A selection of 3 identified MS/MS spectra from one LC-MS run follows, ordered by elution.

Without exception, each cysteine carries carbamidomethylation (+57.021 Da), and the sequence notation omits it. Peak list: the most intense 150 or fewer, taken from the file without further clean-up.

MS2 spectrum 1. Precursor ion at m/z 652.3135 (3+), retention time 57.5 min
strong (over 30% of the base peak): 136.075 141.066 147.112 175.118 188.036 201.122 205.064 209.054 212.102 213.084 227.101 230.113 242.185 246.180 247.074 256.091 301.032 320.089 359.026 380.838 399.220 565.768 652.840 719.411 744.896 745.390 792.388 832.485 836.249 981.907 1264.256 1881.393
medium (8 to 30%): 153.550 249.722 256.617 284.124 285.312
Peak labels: 147.11 = y1, 246.18 = y2, 744.90 = y12++, 205.06 = b2, 320.09 = b3, 141.07 = b2-CH4SO, 256.09 = b3-CH4SO
First choice: GM[Oxidation]DFPSREQFEQQIVK
Estimated confidence: 0.90
Molecular formula: C85H131N23O28S
Mass error: -3.5 ppm
Matched intensity: 19%
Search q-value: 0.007
Species: Nitrospira moscoviensis
Observed mass: 1953.919 Da
Residues the ladder does not order: G1-M2, P5-I14

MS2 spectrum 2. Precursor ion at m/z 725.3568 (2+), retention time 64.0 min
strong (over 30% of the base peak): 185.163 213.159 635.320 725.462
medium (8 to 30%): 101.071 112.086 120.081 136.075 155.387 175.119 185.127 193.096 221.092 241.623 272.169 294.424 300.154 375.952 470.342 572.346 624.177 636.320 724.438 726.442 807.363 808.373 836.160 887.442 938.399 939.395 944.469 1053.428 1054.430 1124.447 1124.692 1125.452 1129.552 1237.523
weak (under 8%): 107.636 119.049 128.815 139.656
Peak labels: 175.12 = y1, 635.32 = y6, 807.36 = y8, 938.40 = y9, 1053.43 = y10, 1124.45 = y11, 213.16 = b2, 185.16 = a2, 185.13 = int(LA), 300.15 = int(LAD), 101.07 = imm(Q), 112.09 = imm(R-NH3), 120.08 = imm(F), 636.32 = y6 M+1, 808.37 = y8 M+1, 939.40 = y9 M+1, 1054.43 = y10 M+1, 1125.45 = y11 M+1
First choice: VLLADMGDGGAQFR
Estimated confidence: 0.90
Molecular formula: C62H100N18O20S
Mass error: -6.3 ppm
Matched intensity: 54%
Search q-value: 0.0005
Species: Nitrospira moscoviensis
Observed mass: 1448.699 Da
Residues the ladder does not order: V1-L2, G7-D8, G9-F13

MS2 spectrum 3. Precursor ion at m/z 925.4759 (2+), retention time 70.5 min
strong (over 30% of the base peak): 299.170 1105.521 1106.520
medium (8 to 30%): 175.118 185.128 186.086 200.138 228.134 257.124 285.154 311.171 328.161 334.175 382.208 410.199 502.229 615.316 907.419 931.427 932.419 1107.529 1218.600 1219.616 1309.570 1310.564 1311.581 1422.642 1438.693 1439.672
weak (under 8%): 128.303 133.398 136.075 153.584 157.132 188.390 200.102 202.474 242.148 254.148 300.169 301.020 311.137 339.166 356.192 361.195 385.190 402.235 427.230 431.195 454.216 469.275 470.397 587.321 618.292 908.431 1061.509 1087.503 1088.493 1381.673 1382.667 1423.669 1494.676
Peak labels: 175.12 = y1, 907.42 = y8, 454.22 = y8++, 1105.52 = y10, 1218.60 = y11, 1381.67 = y12, 1438.69 = y13, 185.13 = b2, 299.17 = b3, 469.28 = b5, 1087.50 = y10-H2O, 1088.49 = y10-NH3, 615.32 = b6-NH3, 157.13 = a2, 186.09 = int(AN), 200.10 = int(QA), 200.14 = int(NI-CO), 228.13 = int(NI), 285.15 = int(NIG), 334.18 = int(IGY), 356.19 = int(ANIG), 136.08 = imm(Y), 1106.52 = y10 M+1, 1107.53 = y10 M+2, 1382.67 = y12 M+1
First choice: LANIGYLPTPSQAYADR
Estimated confidence: 0.99
Molecular formula: C83H128N22O26
Mass error: +0.1 ppm
Matched intensity: 62%
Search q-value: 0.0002
Species: Nitrospira moscoviensis
Observed mass: 1848.937 Da
Residues the ladder does not order: L1-A2, P8-T9, P10-D16

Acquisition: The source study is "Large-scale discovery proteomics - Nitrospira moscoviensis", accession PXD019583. The origin of the sample is Nitrospira moscoviensis. Recorded for this sample: run type: fraction series; strain: M-1; genome: NZ_CP011801.1; material: cells; medium: NOB mineral salts medium with nitrite; setting: membrane bioreactor, steady state; extract: soluble protein fraction, high pH reversed-phase fractionated; fraction: high pH fraction 5. The peptides come from proteins digested with trypsin. Data acquired on Q Exactive.